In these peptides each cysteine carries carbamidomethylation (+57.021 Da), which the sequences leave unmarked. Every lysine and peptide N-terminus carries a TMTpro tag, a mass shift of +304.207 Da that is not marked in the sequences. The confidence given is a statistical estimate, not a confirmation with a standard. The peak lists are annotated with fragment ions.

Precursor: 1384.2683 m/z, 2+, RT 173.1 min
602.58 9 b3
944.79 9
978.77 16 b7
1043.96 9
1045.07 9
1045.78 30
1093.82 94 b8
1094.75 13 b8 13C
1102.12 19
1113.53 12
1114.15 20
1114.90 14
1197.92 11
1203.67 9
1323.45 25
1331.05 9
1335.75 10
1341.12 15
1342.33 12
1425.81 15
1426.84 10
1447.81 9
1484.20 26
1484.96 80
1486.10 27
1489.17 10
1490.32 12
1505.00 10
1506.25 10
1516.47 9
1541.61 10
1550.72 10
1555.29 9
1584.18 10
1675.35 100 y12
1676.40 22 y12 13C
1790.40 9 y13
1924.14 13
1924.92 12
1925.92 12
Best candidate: ALLSSSDDPPAEVDIFELLK
ID confidence: 60%
Close rivals: anything else, probability 40%
Precursor neutral mass: 2766.522 Da

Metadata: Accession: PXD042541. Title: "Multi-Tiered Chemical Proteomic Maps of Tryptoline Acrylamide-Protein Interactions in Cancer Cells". Organism(s): Homo sapiens. The study maps protein targets of stereochemically defined, alkyne-tagged tryptoline acrylamide electrophiles (stereoprobes) in human cancer cells. It combines protein-directed and cysteine-directed activity-based protein profiling of compound-treated cells. Each run appears to combine several compound treatments in one multiplexed sample. Experimental condition: strain: Ramos; material: cells. Digest: trypsin. Tandem mass spectra were obtained by CID. Fragments were measured at unit resolution, so match them within 0.5 m/z.